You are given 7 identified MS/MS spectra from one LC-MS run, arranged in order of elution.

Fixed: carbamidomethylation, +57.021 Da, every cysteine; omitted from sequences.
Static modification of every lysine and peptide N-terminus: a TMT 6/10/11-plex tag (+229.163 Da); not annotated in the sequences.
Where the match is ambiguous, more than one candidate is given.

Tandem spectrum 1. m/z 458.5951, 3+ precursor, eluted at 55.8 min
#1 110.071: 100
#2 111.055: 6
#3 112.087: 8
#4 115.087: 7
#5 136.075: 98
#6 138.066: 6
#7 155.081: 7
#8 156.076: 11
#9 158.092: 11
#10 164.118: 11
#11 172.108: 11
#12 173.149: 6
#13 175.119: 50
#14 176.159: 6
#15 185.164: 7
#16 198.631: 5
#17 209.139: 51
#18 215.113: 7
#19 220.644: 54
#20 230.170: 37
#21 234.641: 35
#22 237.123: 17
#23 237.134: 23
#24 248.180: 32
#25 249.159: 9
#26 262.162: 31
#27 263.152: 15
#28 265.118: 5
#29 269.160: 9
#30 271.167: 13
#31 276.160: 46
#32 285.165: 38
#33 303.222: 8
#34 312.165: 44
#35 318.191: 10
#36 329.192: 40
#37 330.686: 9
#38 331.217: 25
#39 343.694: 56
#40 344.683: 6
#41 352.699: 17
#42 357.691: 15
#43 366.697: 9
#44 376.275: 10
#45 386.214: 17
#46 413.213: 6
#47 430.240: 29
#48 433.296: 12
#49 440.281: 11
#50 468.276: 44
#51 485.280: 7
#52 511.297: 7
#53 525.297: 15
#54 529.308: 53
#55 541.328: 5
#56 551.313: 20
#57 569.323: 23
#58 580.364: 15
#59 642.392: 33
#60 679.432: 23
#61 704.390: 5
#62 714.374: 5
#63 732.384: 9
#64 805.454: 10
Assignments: 175.119: y1 +R, 329.192: y3 +PG, 430.240: y4 +T, 529.308: y5 +V, 642.392: y6 +I, 805.454: y7 +Y, 331.217: b1 +T, 468.276: b2 +H, 234.641: b2++, 569.323: b3 +T, 285.165: b3++, 732.384: b4 +Y, 366.697: b4++, 158.092: y1-NH3, 215.113: y2-NH3, 312.165: y3-NH3, 413.213: y4-NH3, 511.297: y5-H2O, 551.313: b3-H2O, 276.160: b3-H2O++, 714.374: b4-H2O, 357.691: b4-H2O++, 303.222: a1, 440.281: a2, 541.328: a3, 704.390: a4, 155.081: int PG, 237.123: int TY-CO, 265.118: int TY, 110.071: imm H, 112.087: imm R-NH3, 136.075: imm Y, 230.170: tag ion
Best hit: THTYIVTPGR
ID confidence: high
Could also be: none found
Chemical formula: C59[13C]4H101N16[15N]O17

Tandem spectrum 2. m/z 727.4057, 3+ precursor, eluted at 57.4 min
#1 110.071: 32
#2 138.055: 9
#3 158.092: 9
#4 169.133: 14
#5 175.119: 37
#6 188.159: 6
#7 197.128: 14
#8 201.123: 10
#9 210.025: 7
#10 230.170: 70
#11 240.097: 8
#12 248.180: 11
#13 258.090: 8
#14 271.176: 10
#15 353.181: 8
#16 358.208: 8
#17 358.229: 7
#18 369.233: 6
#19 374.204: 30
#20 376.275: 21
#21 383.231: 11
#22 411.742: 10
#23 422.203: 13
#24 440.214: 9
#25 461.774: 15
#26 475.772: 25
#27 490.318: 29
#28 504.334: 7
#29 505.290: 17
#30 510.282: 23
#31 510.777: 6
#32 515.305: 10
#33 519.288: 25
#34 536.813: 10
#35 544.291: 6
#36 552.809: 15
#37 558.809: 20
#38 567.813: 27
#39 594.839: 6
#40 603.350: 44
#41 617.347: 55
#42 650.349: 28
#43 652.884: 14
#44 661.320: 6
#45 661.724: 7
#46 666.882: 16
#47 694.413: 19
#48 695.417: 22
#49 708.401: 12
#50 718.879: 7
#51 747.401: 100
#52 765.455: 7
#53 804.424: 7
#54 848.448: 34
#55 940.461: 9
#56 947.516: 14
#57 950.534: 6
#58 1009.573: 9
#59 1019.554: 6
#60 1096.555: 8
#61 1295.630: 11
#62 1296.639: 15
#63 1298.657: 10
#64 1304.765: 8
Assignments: 376.275: y1 +K, 490.318: y2 +N, 650.349: y3 +C, 747.401: y4 +P, 374.204: y4++, 848.448: y5 +T, 947.516: y6 +V, 765.455: b4, 383.231: b4++, 411.742: b5++ +G, 950.534: b6 +Q, 475.772: b6++, 519.288: b7++ +S, 567.813: b8++ +P, 617.347: b9++ +V, 666.882: b10++ +V, 1019.554: b7-H2O, 510.282: b7-H2O++, 510.777: b7-NH3++, 558.809: b8-H2O++, 708.401: b11-H2O++, 169.133: int PV-CO, 197.128: int PV, 201.123: int VT, 258.090: int PC, 110.071: imm H, 230.170: tag ion
Best hit: RELHGQSPVVTPCNK
ID confidence: high
Could also be: none found
Chemical formula: C88[13C]8H160N26[15N]2O27S

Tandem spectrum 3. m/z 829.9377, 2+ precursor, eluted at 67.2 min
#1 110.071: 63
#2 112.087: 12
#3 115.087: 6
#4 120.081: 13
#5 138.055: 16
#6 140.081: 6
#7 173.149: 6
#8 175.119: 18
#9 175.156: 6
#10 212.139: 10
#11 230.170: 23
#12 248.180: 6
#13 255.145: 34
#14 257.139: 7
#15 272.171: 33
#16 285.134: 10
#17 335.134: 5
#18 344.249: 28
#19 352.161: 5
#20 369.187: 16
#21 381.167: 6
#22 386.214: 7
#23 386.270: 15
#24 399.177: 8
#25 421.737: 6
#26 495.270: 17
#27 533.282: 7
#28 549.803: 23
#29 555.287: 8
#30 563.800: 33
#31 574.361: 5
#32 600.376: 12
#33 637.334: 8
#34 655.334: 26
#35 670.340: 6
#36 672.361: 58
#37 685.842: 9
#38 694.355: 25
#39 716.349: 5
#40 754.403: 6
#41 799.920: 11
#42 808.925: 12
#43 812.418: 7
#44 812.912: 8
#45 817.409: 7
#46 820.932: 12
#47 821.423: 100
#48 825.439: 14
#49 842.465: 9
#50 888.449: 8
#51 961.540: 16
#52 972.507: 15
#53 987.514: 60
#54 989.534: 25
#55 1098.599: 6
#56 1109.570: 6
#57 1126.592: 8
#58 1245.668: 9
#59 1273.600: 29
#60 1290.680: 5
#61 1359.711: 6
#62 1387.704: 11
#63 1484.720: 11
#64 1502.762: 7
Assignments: 175.119: y1 +R, 272.171: y2 +P, 386.214: y3 +N, 533.282: y4 +F, 670.340: y5 +H, 817.409: y6 +F, 888.449: y7 +A, 987.514: y8 +V, 1273.600: y11 +GND, 386.270: b1 +R, 672.361: b4 +GND, 842.465: b6 +VA, 421.737: b6++, 989.534: b7 +F, 495.270: b7++, 1126.592: b8 +H, 563.800: b8++, 637.334: b9++ +F, 1387.704: b10 +N, 694.355: b10++, 255.145: y2-NH3, 369.187: y3-NH3, 655.334: b4-NH3, 754.403: b5-NH3, 825.439: b6-NH3, 972.507: b7-NH3, 1109.570: b8-NH3, 555.287: b8-NH3++, 685.842: b10-NH3++, 961.540: a7, 1098.599: a8, 1359.711: a10, 820.932: parent-H2O++, 821.423: parent-NH3++, 257.139: int FH-CO, 285.134: int FH, 399.177: int HFN, 110.071: imm H, 112.087: imm R-NH3, 120.081: imm F, 230.170: tag ion
Best hit: RGNDVAFHFNPR
ID confidence: high
Could also be: none found
Chemical formula: C71[13C]4H112N23[15N]O19

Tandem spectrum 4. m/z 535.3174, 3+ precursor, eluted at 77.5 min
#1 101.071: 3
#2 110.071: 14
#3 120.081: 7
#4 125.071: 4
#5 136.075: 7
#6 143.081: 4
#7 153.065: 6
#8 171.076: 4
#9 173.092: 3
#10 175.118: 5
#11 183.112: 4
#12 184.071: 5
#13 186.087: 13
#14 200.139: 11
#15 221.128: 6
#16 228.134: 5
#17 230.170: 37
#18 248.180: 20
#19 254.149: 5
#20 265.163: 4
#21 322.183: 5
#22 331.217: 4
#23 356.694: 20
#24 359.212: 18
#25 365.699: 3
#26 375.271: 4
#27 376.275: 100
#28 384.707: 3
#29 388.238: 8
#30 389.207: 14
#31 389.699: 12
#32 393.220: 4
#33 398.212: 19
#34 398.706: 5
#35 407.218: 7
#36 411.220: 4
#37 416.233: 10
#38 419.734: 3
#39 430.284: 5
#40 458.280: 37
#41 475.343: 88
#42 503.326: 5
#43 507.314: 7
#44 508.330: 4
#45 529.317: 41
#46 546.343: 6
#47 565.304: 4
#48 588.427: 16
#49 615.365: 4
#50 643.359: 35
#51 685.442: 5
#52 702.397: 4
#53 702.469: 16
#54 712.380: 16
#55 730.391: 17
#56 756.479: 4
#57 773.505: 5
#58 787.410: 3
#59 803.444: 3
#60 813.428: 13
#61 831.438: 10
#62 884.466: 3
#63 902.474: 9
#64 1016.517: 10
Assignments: 376.275: y1 +K, 475.343: y2 +V, 588.427: y3 +L, 702.469: y4 +N, 773.505: y5 +A, 359.212: b1 +E, 458.280: b2 +V, 529.317: b3 +A, 643.359: b4 +N, 730.391: b5 +S, 831.438: b6 +T, 902.474: b7 +A, 1016.517: b8 +N, 685.442: y4-NH3, 756.479: y5-NH3, 712.380: b5-H2O, 813.428: b6-H2O, 884.466: b7-H2O, 331.217: a1, 430.284: a2, 615.365: a4, 702.397: a5, 803.444: a6, 173.092: int TA, 186.087: int AN, 200.139: int NL-CO, 228.134: int NL, 230.170: tag ion
Best hit: EVANSTANLVK
ID confidence: high
Could also be: none found
Chemical formula: C64[13C]8H124N16[15N]2O22

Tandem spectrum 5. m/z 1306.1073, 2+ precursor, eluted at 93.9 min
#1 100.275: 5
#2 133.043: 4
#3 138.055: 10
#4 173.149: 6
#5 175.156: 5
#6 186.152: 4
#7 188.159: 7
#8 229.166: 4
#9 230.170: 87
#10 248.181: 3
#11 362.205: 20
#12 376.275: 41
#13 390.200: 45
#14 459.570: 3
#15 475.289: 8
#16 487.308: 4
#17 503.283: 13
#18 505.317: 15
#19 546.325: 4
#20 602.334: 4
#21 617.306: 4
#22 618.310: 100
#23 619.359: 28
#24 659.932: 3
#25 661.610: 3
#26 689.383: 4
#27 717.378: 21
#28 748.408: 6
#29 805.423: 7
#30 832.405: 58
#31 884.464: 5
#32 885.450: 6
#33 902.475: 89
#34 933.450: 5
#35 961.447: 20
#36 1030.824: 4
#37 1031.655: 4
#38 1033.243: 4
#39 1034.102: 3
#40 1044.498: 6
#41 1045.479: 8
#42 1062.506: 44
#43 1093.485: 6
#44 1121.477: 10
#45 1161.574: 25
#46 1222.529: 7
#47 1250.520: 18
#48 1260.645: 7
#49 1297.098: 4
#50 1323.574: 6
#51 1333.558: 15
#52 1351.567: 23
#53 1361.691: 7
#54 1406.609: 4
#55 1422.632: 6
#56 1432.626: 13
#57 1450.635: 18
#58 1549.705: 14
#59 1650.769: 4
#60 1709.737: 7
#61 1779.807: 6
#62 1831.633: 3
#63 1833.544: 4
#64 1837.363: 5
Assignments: 376.275: y1 +K, 505.317: y2 +E, 619.359: y3 +N, 748.408: y4 +E, 805.423: y5 +G, 902.475: y6 +P, 1062.506: y7 +C, 1161.574: y8 +V, 1260.645: y9 +V, 1361.691: y10 +T, 1650.769: y12 +CE, 1779.807: y13 +E, 390.200: b1 +C, 503.283: b2 +L, 618.310: b3 +D, 717.378: b4 +V, 832.405: b5 +D, 961.447: b6 +E, 1121.477: b7 +C, 1250.520: b8 +E, 1351.567: b9 +T, 1450.635: b10 +V, 1549.705: b11 +V, 1709.737: b12 +C, 487.308: y2-H2O, 602.334: y3-NH3, 884.464: y6-H2O, 885.450: y6-NH3, 1044.498: y7-H2O, 1045.479: y7-NH3, 1333.558: b9-H2O, 1432.626: b10-H2O, 362.205: a1, 475.289: a2, 689.383: a4, 933.450: a6, 1093.485: a7, 1222.529: a8, 1323.574: a9, 1422.632: a10, 1297.098: parent-H2O++, 133.043: imm C(cam), 230.170: tag ion
Best hit: CLDVDECETVVCPGENEK
ID confidence: high
Could also be: none found
Chemical formula: C101[13C]8H177N25[15N]2O40S3

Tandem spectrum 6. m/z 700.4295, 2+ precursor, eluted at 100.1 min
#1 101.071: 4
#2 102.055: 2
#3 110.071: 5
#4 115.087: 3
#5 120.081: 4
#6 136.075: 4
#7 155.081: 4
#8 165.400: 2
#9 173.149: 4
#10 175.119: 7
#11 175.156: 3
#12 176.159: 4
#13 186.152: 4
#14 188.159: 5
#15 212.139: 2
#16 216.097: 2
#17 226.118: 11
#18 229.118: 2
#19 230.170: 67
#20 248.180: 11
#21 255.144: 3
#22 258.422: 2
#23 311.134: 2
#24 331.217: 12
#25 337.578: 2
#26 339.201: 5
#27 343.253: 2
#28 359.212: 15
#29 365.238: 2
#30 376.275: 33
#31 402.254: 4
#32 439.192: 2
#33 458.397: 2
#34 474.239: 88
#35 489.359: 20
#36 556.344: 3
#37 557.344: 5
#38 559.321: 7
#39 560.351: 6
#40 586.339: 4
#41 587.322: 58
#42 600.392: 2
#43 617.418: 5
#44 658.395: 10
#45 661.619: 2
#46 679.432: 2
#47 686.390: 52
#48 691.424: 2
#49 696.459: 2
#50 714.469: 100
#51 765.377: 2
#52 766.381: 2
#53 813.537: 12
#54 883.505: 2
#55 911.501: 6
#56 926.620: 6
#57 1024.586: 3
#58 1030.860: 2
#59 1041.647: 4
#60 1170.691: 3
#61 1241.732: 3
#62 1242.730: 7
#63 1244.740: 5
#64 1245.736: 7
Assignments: 376.275: y1 +K, 489.359: y2 +L, 617.418: y3 +Q, 714.469: y4 +P, 813.537: y5 +V, 926.620: y6 +I, 1041.647: y7 +D, 359.212: b1 +E, 474.239: b2 +D, 587.322: b3 +I, 686.390: b4 +V, 911.501: b6 +PQ, 1024.586: b7 +L, 600.392: y3-NH3, 696.459: y4-H2O, 331.217: a1, 658.395: a4, 883.505: a6, 691.424: parent-H2O++, 226.118: int PQ, 229.118: int DI, 339.201: int PQL, 101.071: imm Q, 102.055: imm E, 230.170: tag ion
Best hit: EDIVPQLK
ID confidence: high
Could also be: none found
Chemical formula: C58[13C]8H112N12[15N]2O18

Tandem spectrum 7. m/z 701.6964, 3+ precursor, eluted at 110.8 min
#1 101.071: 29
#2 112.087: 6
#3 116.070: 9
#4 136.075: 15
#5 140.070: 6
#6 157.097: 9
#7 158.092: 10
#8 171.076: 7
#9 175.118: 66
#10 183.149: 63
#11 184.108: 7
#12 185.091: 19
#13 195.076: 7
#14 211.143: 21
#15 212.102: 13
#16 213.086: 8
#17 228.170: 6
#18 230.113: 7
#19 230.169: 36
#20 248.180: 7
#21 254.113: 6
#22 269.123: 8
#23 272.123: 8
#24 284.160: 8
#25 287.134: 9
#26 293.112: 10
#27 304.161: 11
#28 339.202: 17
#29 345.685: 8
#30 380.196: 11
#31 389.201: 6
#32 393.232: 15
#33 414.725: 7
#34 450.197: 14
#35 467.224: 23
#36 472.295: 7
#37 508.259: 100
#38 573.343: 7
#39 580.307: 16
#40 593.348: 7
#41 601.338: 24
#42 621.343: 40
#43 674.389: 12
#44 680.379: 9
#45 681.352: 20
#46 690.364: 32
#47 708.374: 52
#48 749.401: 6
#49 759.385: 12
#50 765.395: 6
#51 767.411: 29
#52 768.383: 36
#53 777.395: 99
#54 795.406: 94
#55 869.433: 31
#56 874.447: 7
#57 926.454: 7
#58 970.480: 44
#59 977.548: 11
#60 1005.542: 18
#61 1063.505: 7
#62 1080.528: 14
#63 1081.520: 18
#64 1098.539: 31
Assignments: 175.118: y1 +R, 304.161: y2 +E, 467.224: y3 +Y, 580.307: y4 +L, 681.352: y5 +T, 768.383: y6 +S, 869.433: y7 +T, 970.480: y8 +T, 1098.539: y9 +Q, 393.232: b1 +Y, 508.259: b2 +D, 621.343: b3 +L, 708.374: b4 +S, 795.406: b5 +S, 1005.542: b7 +PI, 158.092: y1-NH3, 287.134: y2-NH3, 450.197: y3-NH3, 1080.528: y9-H2O, 1081.520: y9-NH3, 690.364: b4-H2O, 777.395: b5-H2O, 874.447: b6-H2O, 593.348: a3, 680.379: a4, 767.411: a5, 977.548: a7, 157.097: int SP-CO, 183.149: int PI-CO, 185.091: int SP, 211.143: int PI, 212.102: int QT-H2O, 230.113: int QT, 254.113: int SSP-H2O, 272.123: int SSP, 293.112: int YE, 339.202: int PIQ, 101.071: imm Q, 112.087: imm R-NH3, 136.075: imm Y, 230.169: tag ion
Best hit: YDLSSPIQTTSTLYER
ID confidence: high
Could also be: none found
Chemical formula: C90[13C]4H148N21[15N]O32

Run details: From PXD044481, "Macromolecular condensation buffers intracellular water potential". This sample is of Mus musculus origin. The sample: material: primary lung fibroblasts; tmt channels: control, hypoosmotic, hyperosmotic, low temperature, high temperature (duplicates) mixed in one run. The protease here was trypsin. Mass spectrometer: Q Exactive. Fragmentation method: HCD.